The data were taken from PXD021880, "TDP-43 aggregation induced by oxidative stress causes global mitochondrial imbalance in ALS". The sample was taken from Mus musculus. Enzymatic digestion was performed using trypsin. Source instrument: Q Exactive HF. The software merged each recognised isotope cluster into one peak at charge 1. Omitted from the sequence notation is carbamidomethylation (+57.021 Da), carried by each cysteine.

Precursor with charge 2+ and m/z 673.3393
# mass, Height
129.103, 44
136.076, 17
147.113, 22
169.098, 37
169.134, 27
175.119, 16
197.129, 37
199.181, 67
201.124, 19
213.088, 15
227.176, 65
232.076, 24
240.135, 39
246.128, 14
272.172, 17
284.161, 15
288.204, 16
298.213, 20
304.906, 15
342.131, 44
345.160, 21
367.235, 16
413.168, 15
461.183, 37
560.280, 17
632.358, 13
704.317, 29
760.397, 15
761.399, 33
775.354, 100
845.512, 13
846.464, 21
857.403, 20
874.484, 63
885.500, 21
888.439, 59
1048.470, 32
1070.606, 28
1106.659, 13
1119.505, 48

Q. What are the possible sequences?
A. LLACIASRPGQC
Confidence in the match: 99%

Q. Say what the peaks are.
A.
461.183,y4
704.317,y6
775.354,y7
888.439,y8
1048.470,y9
1119.505,y10
227.176,b2
298.213,b3
885.500,b8
199.181,a2
232.076,int. AC
345.160,int. LAC

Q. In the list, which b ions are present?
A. b2, b3 and b8.

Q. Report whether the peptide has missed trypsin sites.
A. None.